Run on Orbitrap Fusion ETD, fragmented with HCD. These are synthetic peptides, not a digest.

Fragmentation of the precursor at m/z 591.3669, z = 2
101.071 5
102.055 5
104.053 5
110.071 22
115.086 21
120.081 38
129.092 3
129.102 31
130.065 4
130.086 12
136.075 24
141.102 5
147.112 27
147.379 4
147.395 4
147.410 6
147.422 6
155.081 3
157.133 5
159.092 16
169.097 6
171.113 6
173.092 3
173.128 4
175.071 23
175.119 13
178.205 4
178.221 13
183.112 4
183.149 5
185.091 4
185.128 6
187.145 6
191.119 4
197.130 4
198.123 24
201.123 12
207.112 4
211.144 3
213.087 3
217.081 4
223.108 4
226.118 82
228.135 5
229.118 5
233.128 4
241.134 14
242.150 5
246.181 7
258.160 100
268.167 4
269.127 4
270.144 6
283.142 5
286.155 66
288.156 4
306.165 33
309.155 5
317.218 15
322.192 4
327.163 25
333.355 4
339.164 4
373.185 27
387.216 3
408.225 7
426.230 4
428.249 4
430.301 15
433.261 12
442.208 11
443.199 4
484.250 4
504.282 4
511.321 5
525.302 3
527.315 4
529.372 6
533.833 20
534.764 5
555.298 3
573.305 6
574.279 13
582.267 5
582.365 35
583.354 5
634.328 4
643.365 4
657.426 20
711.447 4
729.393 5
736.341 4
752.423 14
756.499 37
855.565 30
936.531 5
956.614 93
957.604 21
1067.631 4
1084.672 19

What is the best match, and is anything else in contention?
PQTVVQVLAVK
Certainty: secure
Alternatives: -

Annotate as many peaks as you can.
101.071: Q immonium
129.102: y1-H2O+
130.086: y1-NH3+
147.112: y1+
198.123: a2+
226.118: b2+
246.181: y2+
309.155: b3-H2O+
317.218: y3+
327.163: b3+
408.225: b4-H2O+
426.230: b4+
428.249: internal QTVV
430.301: y4+
525.302: b5+
529.372: y5+
533.833: y10-H2O++
582.365: parent-H2O++
657.426: y6+
752.423: b7+
756.499: y7+
855.565: y8+
956.614: y9+
957.604: y9+ iso1
1067.631: y10-NH3+
1084.672: y10+

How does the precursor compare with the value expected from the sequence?
The mass error is +1.1 ppm, as the calculated m/z is 591.3663.